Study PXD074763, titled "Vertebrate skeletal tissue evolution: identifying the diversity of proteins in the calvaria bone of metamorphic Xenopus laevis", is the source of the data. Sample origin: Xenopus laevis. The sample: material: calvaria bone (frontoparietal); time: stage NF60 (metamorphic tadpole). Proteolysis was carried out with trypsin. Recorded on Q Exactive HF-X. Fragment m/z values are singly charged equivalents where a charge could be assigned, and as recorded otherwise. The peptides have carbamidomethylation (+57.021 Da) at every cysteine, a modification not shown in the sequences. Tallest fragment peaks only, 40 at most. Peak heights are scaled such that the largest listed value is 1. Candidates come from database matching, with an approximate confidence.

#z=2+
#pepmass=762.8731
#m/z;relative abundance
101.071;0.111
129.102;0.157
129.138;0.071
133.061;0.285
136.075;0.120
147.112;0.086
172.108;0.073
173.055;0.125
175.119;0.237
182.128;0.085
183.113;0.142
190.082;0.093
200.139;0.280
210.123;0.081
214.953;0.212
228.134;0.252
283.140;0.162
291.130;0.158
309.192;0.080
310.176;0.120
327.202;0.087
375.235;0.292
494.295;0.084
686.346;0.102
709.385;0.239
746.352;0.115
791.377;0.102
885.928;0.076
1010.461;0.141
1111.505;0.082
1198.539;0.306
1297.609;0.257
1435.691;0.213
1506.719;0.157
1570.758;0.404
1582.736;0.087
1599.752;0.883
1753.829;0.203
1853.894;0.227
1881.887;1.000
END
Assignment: QVVSTSCPGDALYK (99%)
Chemical formula: C65H105N17O23S
Monoisotopic mass: 1523.7290 Da
Error: +1.7 ppm
Bonds covered: 7 of 13
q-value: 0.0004
Ions assigned:
147.112,y1
310.176,y2
494.295,y4
1010.461,y9
1111.505,y10
1198.539,y11
1297.609,y12
228.134,b2
327.202,b3
129.102,y1-H2O
210.123,b2-H2O
309.192,b3-H2O
101.071,a1
200.139,a2
136.075,Y immonium